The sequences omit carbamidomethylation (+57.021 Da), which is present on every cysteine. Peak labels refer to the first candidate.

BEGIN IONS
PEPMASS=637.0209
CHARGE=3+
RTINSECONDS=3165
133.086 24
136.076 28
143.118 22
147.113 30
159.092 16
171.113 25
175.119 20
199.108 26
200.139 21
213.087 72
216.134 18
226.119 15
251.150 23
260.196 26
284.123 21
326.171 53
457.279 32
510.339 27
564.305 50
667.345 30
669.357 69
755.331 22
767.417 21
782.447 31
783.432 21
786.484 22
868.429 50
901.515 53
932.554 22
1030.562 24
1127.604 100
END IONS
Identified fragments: y1 +K (147.113) | y2 +I (260.196) | y4 +HL (510.339) | y6 +LY (786.484) | y7 +D (901.515) | y8 +E (1030.562) | y9 +P (1127.604) | y9++ (564.305) | b2 +SK (216.134) | b5 +GLA (457.279) | b7 +PD (669.357) | b8 +L (782.447) | b2-NH3 (199.108) | b7-H2O++ (326.171) | int(GL-CO) (143.118) | int(GL) (171.113) | int(PD) (213.087) | int(HL) (251.150) | int(APD) (284.123) | int(PEDLYH) (755.331) | imm. Y (136.076)
Leading candidate: SKGLAPDLPEDLYHLIK
Match probability: 99%
PTMs: none
Molecular formula: C88H141N21O26
Precursor mass error: +2.7 ppm
Share of listed intensity explained: 76%
Bonds covered: 10 of 16
Organism: Homo sapiens
Neutral mass: 1908.041 Da

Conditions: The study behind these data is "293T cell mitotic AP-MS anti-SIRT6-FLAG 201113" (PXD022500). The sample was sourced from Homo sapiens. Sample conditions: strain: HEK293T; material: cells; treatment: paclitaxel (mitotic arrest); time: mitosis; medium: DMEM with 10% fetal bovine serum; extract: anti-FLAG immunoprecipitation, in-gel digest. The protease used was trypsin. MS/MS on Q Exactive HF, fragmentation by HCD.